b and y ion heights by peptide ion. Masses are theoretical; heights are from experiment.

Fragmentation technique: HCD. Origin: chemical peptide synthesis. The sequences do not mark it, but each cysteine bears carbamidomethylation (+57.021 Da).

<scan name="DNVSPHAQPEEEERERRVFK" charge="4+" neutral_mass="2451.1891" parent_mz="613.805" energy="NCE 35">
<msms>
<Peak x="230.077" I="100" label="b2"/>
<Peak x="647.329" I="60" label="y15^3+"/>
<Peak x="679.680" I="53" label="y16^3+"/>
<Peak x="802.413" I="31" label="y12^2+"/>
<Peak x="901.961" I="30" label="y14^2+"/>
<Peak x="708.691" I="26" label="y17^3+"/>
<Peak x="329.146" I="12" label="b3"/>
<Peak x="866.442" I="11" label="y13^2+"/>
<Peak x="970.490" I="10" label="y15^2+"/>
<Peak x="147.113" I="7" label="y1"/>
<Peak x="535.278" I="7" label="y12^3+"/>
<Peak x="560.323" I="7" label="y8^2+"/>
<Peak x="601.643" I="7" label="y14^3+"/>
<Peak x="741.714" I="7" label="y18^3+"/>
<Peak x="624.844" I="6" label="y9^2+"/>
<Peak x="689.365" I="6" label="y10^2+"/>
<Peak x="495.801" I="5" label="y7^2+"/>
<Peak x="416.178" I="4" label="b4"/>
<Peak x="353.230" I="3" label="y5^2+"/>
<Peak x="373.884" I="3" label="y8^3+"/>
<Peak x="459.913" I="3" label="y10^3+"/>
<Peak x="705.452" I="3" label="y5"/>
<Peak x="330.870" I="2" label="y7^3+"/>
<Peak x="416.898" I="2" label="y9^3+"/>
<Peak x="549.351" I="2" label="y4"/>
<Peak x="1019.017" I="2" label="y16^2+"/>
<Peak x="753.887" I="1" label="y11^2+"/>
</msms>
</scan>

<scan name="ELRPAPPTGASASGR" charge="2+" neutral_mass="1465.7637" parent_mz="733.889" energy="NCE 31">
<msms>
<Peak x="669.368" I="100" label="y14^2+"/>
<Peak x="1068.543" I="50" label="y12"/>
<Peak x="399.235" I="35" label="b3"/>
<Peak x="450.730" I="18" label="y10^2+"/>
<Peak x="900.453" I="16" label="y10"/>
<Peak x="534.775" I="7" label="y12^2+"/>
<Peak x="175.119" I="6" label="y1"/>
<Peak x="567.325" I="5" label="b5"/>
<Peak x="1292.659" I="5" label="b14"/>
<Peak x="381.219" I="2" label="b7^2+"/>
<Peak x="612.826" I="2" label="y13^2+"/>
<Peak x="803.401" I="2" label="y9"/>
<Peak x="990.537" I="2" label="b10"/>
<Peak x="1077.569" I="2" label="b11"/>
<Peak x="1148.606" I="2" label="b12"/>
<Peak x="1235.638" I="2" label="b13"/>
<Peak x="243.134" I="1" label="b2"/>
<Peak x="605.300" I="1" label="y7"/>
</msms>
</scan>

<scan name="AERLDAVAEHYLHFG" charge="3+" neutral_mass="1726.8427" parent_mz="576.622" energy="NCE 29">
<msms>
<Peak x="684.849" I="100" label="b12^2+"/>
<Peak x="753.378" I="80" label="b13^2+"/>
<Peak x="223.108" I="78" label="y2"/>
<Peak x="628.307" I="68" label="b11^2+"/>
<Peak x="546.775" I="62" label="b10^2+"/>
<Peak x="656.336" I="43" label="b6"/>
<Peak x="387.190" I="37" label="y6^2+"/>
<Peak x="955.484" I="37" label="b9"/>
<Peak x="755.405" I="33" label="b7"/>
<Peak x="826.442" I="26" label="b8"/>
<Peak x="360.167" I="22" label="y3"/>
<Peak x="636.314" I="22" label="y5"/>
<Peak x="585.299" I="21" label="b5"/>
<Peak x="487.230" I="18" label="y8^2+"/>
<Peak x="773.373" I="17" label="y6"/>
<Peak x="973.453" I="12" label="y8"/>
<Peak x="473.251" I="11" label="y4"/>
<Peak x="1368.691" I="11" label="b12"/>
<Peak x="470.272" I="9" label="b4"/>
<Peak x="572.283" I="9" label="y10^2+"/>
<Peak x="451.711" I="8" label="y7^2+"/>
<Peak x="902.416" I="8" label="y7"/>
<Peak x="201.087" I="7" label="b2"/>
<Peak x="328.672" I="4" label="b6^2+"/>
<Peak x="378.206" I="4" label="b7^2+"/>
<Peak x="413.725" I="4" label="b8^2+"/>
<Peak x="478.246" I="4" label="b9^2+"/>
<Peak x="357.188" I="3" label="b3"/>
</msms>
</scan>

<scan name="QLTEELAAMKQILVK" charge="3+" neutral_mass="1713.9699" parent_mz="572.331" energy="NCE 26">
<msms>
<Peak x="737.421" I="100" label="y13^2+"/>
<Peak x="622.376" I="57" label="y11^2+"/>
<Peak x="686.897" I="55" label="y12^2+"/>
<Peak x="557.854" I="29" label="y10^2+"/>
<Peak x="501.312" I="14" label="y9^2+"/>
<Peak x="242.150" I="11" label="b2"/>
<Peak x="147.113" I="9" label="y1"/>
<Peak x="793.963" I="9" label="y14^2+"/>
<Peak x="465.794" I="8" label="y8^2+"/>
<Peak x="246.181" I="5" label="y2"/>
<Peak x="859.543" I="5" label="y7"/>
<Peak x="930.581" I="5" label="y8"/>
<Peak x="600.408" I="4" label="y5"/>
<Peak x="430.275" I="3" label="y7^2+"/>
<Peak x="728.503" I="3" label="y6"/>
<Peak x="1001.618" I="3" label="y9"/>
<Peak x="359.265" I="2" label="y3"/>
<Peak x="364.755" I="2" label="y6^2+"/>
<Peak x="784.939" I="2" label="b14^2+"/>
</msms>
</scan>

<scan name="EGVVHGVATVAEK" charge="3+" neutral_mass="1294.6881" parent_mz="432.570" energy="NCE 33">
<msms>
<Peak x="347.193" I="100" label="y3"/>
<Peak x="147.113" I="54" label="y1"/>
<Peak x="446.261" I="48" label="y4"/>
<Peak x="547.309" I="42" label="y5"/>
<Peak x="456.251" I="36" label="y9^2+"/>
<Peak x="276.155" I="32" label="y2"/>
<Peak x="618.346" I="30" label="y6"/>
<Peak x="774.436" I="21" label="y8"/>
<Peak x="505.785" I="7" label="y10^2+"/>
<Peak x="583.830" I="6" label="y12^2+"/>
<Peak x="187.071" I="4" label="b2"/>
<Peak x="223.634" I="4" label="y4^2+"/>
<Peak x="911.495" I="4" label="y9"/>
<Peak x="274.158" I="3" label="y5^2+"/>
<Peak x="717.414" I="3" label="y7"/>
<Peak x="174.100" I="2" label="y3^2+"/>
<Peak x="286.140" I="2" label="b3"/>
<Peak x="579.289" I="2" label="b6"/>
<Peak x="749.394" I="2" label="b8"/>
<Peak x="555.319" I="1" label="y11^2+"/>
<Peak x="1010.563" I="1" label="y10"/>
</msms>
</scan>

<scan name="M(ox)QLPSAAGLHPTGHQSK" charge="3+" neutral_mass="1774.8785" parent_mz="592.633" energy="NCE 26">
<msms>
<Peak x="694.357" I="100" label="y14^2+"/>
<Peak x="389.185" I="27" label="b3"/>
<Peak x="750.900" I="24" label="y15^2+"/>
<Peak x="276.101" I="21" label="b2"/>
<Peak x="754.384" I="12" label="y7"/>
<Peak x="645.831" I="4" label="y13^2+"/>
<Peak x="891.443" I="3" label="y8"/>
<Peak x="234.145" I="2" label="y2"/>
<Peak x="511.758" I="2" label="b10^2+"/>
<Peak x="531.278" I="2" label="y10^2+"/>
<Peak x="556.284" I="2" label="y5"/>
<Peak x="566.797" I="2" label="y11^2+"/>
<Peak x="602.315" I="2" label="y12^2+"/>
<Peak x="362.203" I="1" label="y3"/>
<Peak x="446.225" I="1" label="y8^2+"/>
</msms>
</scan>

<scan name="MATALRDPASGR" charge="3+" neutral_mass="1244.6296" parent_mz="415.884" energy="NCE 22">
<msms>
<Peak x="522.283" I="100" label="y10^2+"/>
<Peak x="557.802" I="73" label="y11^2+"/>
<Peak x="471.759" I="16" label="y9^2+"/>
<Peak x="203.085" I="12" label="b2"/>
<Peak x="487.262" I="10" label="y5"/>
<Peak x="436.241" I="9" label="y8^2+"/>
<Peak x="304.133" I="2" label="b3"/>
<Peak x="319.172" I="2" label="y3"/>
<Peak x="379.699" I="2" label="y7^2+"/>
<Peak x="488.254" I="2" label="b5"/>
<Peak x="380.195" I="1" label="b7^2+"/>
</msms>
</scan>

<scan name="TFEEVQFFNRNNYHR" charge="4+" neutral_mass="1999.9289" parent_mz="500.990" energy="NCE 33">
<msms>
<Peak x="634.308" I="100" label="y9^2+"/>
<Peak x="560.773" I="57" label="y8^2+"/>
<Peak x="698.337" I="51" label="y10^2+"/>
<Peak x="487.239" I="26" label="y7^2+"/>
<Peak x="747.871" I="26" label="y11^2+"/>
<Peak x="249.123" I="24" label="b2"/>
<Peak x="175.119" I="19" label="y1"/>
<Peak x="507.209" I="13" label="b4"/>
<Peak x="812.392" I="13" label="y12^2+"/>
<Peak x="378.166" I="7" label="b3"/>
<Peak x="312.178" I="4" label="y2"/>
<Peak x="430.218" I="4" label="y6^2+"/>
<Peak x="606.277" I="4" label="b5"/>
<Peak x="703.327" I="4" label="y5"/>
<Peak x="876.914" I="4" label="y13^2+"/>
<Peak x="475.241" I="3" label="y3"/>
<Peak x="589.284" I="3" label="y4"/>
<Peak x="295.146" I="2" label="y4^2+"/>
<Peak x="374.185" I="1" label="y8^3+"/>
</msms>
</scan>

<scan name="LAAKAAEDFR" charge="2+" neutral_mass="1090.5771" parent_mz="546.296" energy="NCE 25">
<msms>
<Peak x="322.187" I="100" label="y2"/>
<Peak x="770.404" I="61" label="b8"/>
<Peak x="708.331" I="52" label="y6"/>
<Peak x="454.235" I="41" label="y8^2+"/>
<Peak x="637.294" I="22" label="y5"/>
<Peak x="489.754" I="20" label="y9^2+"/>
<Peak x="418.717" I="15" label="y7^2+"/>
<Peak x="185.128" I="12" label="b2"/>
<Peak x="455.298" I="11" label="b5"/>
<Peak x="907.463" I="10" label="y8"/>
<Peak x="384.261" I="9" label="b4"/>
<Peak x="836.426" I="9" label="y7"/>
<Peak x="256.166" I="7" label="b3"/>
<Peak x="566.257" I="6" label="y4"/>
<Peak x="526.335" I="5" label="b6"/>
<Peak x="437.214" I="4" label="y3"/>
<Peak x="655.377" I="3" label="b7"/>
<Peak x="175.119" I="2" label="y1"/>
</msms>
</scan>

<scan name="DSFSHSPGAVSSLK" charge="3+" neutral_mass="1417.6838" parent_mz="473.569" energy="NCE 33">
<msms>
<Peak x="434.261" I="100" label="y4"/>
<Peak x="758.441" I="76" label="y8"/>
<Peak x="203.066" I="44" label="b2"/>
<Peak x="845.473" I="40" label="y9"/>
<Peak x="533.329" I="38" label="y5"/>
<Peak x="147.113" I="37" label="y1"/>
<Peak x="491.769" I="32" label="y10^2+"/>
<Peak x="661.388" I="31" label="y7"/>
<Peak x="608.820" I="29" label="y12^2+"/>
<Peak x="379.724" I="28" label="y8^2+"/>
<Peak x="535.285" I="27" label="y11^2+"/>
<Peak x="347.229" I="22" label="y3"/>
<Peak x="260.197" I="21" label="y2"/>
<Peak x="604.366" I="16" label="y6"/>
<Peak x="661.258" I="16" label="b6"/>
<Peak x="886.369" I="10" label="b9"/>
<Peak x="815.332" I="8" label="b8"/>
<Peak x="267.168" I="6" label="y5^2+"/>
<Peak x="574.226" I="6" label="b5"/>
<Peak x="652.336" I="6" label="y13^2+"/>
<Peak x="423.240" I="3" label="y9^2+"/>
<Peak x="443.688" I="3" label="b9^2+"/>
<Peak x="982.532" I="3" label="y10"/>
<Peak x="408.170" I="2" label="b8^2+"/>
<Peak x="217.634" I="1" label="y4^2+"/>
<Peak x="350.135" I="1" label="b3"/>
</msms>
</scan>

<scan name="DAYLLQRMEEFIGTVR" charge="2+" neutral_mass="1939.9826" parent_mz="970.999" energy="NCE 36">
<msms>
<Peak x="913.485" I="100" label="y15^2+"/>
<Peak x="350.135" I="59" label="b3"/>
<Peak x="175.119" I="39" label="y1"/>
<Peak x="463.219" I="26" label="b4"/>
<Peak x="1081.535" I="26" label="y9"/>
<Peak x="692.409" I="22" label="y6"/>
<Peak x="1249.588" I="21" label="b10"/>
<Peak x="821.452" I="19" label="y7"/>
<Peak x="950.494" I="15" label="y8"/>
<Peak x="1120.546" I="12" label="b9"/>
<Peak x="432.257" I="11" label="y4"/>
<Peak x="1396.657" I="11" label="b11"/>
<Peak x="274.187" I="8" label="y2"/>
<Peak x="860.462" I="7" label="b7"/>
<Peak x="545.341" I="6" label="y5"/>
<Peak x="576.303" I="6" label="b5"/>
<Peak x="187.071" I="3" label="b2"/>
<Peak x="619.322" I="3" label="y10^2+"/>
<Peak x="739.893" I="3" label="y12^2+"/>
<Peak x="796.435" I="3" label="y13^2+"/>
<Peak x="375.235" I="2" label="y3"/>
<Peak x="625.298" I="2" label="b10^2+"/>
<Peak x="683.351" I="2" label="y11^2+"/>
</msms>
</scan>

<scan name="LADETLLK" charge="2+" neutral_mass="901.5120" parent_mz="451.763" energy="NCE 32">
<msms>
<Peak x="789.435" I="100" label="y7"/>
<Peak x="718.398" I="93" label="y6"/>
<Peak x="260.197" I="30" label="y2"/>
<Peak x="185.128" I="29" label="b2"/>
<Peak x="603.371" I="22" label="y5"/>
<Peak x="474.329" I="19" label="y4"/>
<Peak x="373.281" I="15" label="y3"/>
<Peak x="147.113" I="14" label="y1"/>
<Peak x="530.246" I="14" label="b5"/>
<Peak x="300.155" I="7" label="b3"/>
<Peak x="643.330" I="5" label="b6"/>
</msms>
</scan>

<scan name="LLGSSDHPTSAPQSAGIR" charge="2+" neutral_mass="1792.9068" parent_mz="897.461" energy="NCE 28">
<msms>
<Peak x="1084.575" I="100" label="y11"/>
<Peak x="710.347" I="56" label="b7"/>
<Peak x="784.377" I="36" label="y16^2+"/>
<Peak x="728.405" I="32" label="y7"/>
<Peak x="611.320" I="22" label="y12^2+"/>
<Peak x="1066.516" I="18" label="b11"/>
<Peak x="886.474" I="9" label="y9"/>
<Peak x="1221.633" I="9" label="y12"/>
<Peak x="175.119" I="8" label="y1"/>
<Peak x="573.288" I="8" label="b6"/>
<Peak x="799.442" I="8" label="y8"/>
<Peak x="840.919" I="7" label="y17^2+"/>
<Peak x="987.522" I="7" label="y10"/>
<Peak x="712.350" I="6" label="y14^2+"/>
<Peak x="755.866" I="6" label="y15^2+"/>
<Peak x="668.834" I="5" label="y13^2+"/>
<Peak x="345.224" I="3" label="y3"/>
<Peak x="908.447" I="3" label="b9"/>
<Peak x="227.175" I="2" label="b2"/>
<Peak x="503.294" I="2" label="y5"/>
<Peak x="807.400" I="2" label="b8"/>
<Peak x="995.479" I="2" label="b10"/>
</msms>
</scan>